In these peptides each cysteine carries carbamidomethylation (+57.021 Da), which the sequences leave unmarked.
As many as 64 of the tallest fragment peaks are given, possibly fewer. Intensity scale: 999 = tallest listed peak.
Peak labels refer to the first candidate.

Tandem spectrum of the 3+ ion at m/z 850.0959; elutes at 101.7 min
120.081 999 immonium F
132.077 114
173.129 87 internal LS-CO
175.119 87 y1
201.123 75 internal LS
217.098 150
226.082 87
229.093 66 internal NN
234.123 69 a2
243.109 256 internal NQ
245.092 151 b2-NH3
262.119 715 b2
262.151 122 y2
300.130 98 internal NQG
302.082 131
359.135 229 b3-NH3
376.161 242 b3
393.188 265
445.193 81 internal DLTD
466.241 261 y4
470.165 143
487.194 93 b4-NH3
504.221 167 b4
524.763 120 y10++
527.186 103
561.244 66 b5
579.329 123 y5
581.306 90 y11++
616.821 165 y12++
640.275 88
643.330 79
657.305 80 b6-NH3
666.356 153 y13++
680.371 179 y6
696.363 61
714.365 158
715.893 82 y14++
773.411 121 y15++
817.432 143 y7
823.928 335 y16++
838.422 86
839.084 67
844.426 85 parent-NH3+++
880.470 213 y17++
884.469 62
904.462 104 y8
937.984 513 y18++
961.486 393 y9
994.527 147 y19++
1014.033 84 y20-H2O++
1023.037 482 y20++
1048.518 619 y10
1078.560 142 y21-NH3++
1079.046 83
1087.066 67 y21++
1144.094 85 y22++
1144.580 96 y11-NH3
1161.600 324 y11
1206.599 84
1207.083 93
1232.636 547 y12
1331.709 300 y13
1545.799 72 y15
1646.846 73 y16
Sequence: FNNQGLDLTDVVALSGSHTIGFSR (prob. 99%)
Formula: C111H174N32O37
Precursor error: -2.3 ppm
Bond coverage: 21 of 23
Measured neutral mass: 2547.266 Da
Residues whose order the peaks leave open: F1-N2, G21-F22

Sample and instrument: The sample material stems from Arabidopsis thaliana. Experimental condition: strain: Columbia-0; genotype: wild type. Proteins were subjected to digestion with trypsin. The spectra come from Q Exactive HF, and fragmentation was by HCD.